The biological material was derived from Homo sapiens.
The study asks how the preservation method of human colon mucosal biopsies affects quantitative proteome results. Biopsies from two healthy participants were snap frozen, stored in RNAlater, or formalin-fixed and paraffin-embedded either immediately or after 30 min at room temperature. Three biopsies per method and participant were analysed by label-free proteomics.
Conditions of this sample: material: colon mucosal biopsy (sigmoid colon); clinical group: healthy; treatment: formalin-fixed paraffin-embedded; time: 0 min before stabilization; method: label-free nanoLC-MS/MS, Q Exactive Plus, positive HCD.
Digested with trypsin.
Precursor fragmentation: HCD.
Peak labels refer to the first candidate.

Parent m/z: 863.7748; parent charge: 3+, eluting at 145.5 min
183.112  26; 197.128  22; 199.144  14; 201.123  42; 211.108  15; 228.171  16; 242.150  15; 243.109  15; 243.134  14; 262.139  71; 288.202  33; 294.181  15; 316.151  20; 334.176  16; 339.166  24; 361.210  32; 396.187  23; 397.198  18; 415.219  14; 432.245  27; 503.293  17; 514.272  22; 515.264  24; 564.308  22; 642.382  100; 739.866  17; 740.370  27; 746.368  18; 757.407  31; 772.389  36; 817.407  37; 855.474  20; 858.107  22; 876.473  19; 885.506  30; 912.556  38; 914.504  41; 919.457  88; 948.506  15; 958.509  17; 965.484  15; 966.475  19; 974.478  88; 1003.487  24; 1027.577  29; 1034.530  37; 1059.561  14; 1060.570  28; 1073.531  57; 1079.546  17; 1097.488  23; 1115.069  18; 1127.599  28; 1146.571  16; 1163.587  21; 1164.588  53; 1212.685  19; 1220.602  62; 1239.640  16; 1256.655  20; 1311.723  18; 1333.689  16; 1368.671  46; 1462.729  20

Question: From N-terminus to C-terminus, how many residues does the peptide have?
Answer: Residues: 22.

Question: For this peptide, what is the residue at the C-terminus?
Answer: Lysine, i.e. K.

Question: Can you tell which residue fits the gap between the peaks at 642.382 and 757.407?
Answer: Gap of 115.025 observed, consistent with residue mass 115.027 for aspartate (D).

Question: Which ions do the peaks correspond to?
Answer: 642.382 y6; 974.478 b16^2; 919.457 b7; 262.139 y2; 1220.602 b10; 1073.531 b9; 1164.588 b20^2; 772.389 b6; 361.210 y3; 757.407 y7; 885.506 y8; 1127.599 y10; 432.245 y4; 564.308 y10^2; 858.107 precursor-NH3^3; 1462.729 b12; 1256.655 y11; 1115.069 b19^2; 1079.546 b18^2; 1333.689 b11; 243.109 internal NQ; 965.484 b16-H2O^2; 243.134 internal LE; 415.219 y4-NH3

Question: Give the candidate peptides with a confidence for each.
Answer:
  [Acetyl]-VLMEKEFPGFLENQKDPLAVDK (prob. 90%)

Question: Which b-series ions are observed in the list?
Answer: b6, b7, b9, b10, b11, b12, b16, b18, b19 and b20.

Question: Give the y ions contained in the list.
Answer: y2, y3, y4, y6, y7, y8, y10 and y11.

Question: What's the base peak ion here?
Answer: The peak at m/z 642.382 is assigned to y6, which represents the last 6 residues (PLAVDK), charge 1+.